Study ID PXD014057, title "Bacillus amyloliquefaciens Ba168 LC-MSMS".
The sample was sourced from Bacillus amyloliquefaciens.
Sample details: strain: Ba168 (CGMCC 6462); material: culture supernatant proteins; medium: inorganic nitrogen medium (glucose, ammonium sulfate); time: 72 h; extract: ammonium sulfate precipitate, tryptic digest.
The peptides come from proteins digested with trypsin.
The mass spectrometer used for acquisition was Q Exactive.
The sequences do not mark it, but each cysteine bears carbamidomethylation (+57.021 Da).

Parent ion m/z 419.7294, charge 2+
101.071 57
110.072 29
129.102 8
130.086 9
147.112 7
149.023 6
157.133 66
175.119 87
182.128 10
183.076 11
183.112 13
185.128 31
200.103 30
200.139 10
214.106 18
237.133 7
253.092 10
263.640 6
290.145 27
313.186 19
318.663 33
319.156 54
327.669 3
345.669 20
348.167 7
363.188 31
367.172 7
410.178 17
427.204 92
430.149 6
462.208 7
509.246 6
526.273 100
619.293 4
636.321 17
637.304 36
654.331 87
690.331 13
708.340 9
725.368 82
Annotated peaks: y(1) +R 175.119; y(2) +D 290.145; y(3) +H 427.204; y(4) +V 526.273; y(4)++ 263.640; y(5) +Q 654.331; y(5)++ 327.669; y(6) +A 725.368; y(6)++ 363.188; b(2) +LA 185.128; b(3) +Q 313.186; y(3)-NH3 410.178; y(4)-NH3 509.246; y(5)-H2O 636.321; y(5)-NH3 637.304; y(5)-H2O++ 318.663; y(5)-NH3++ 319.156; y(6)-NH3 708.340; a(2) 157.133; internal AQ 200.103; internal VH 237.133; internal HD 253.092; Imm-Q 101.071; Imm-H 110.072
Proposed peptide: LAQVHDR
Estimated probability: 99%
Close rivals: none close
Elemental formula: C35H59N13O11 | Precursor mass error: -1.7 ppm | Order not fixed by the main ion series: none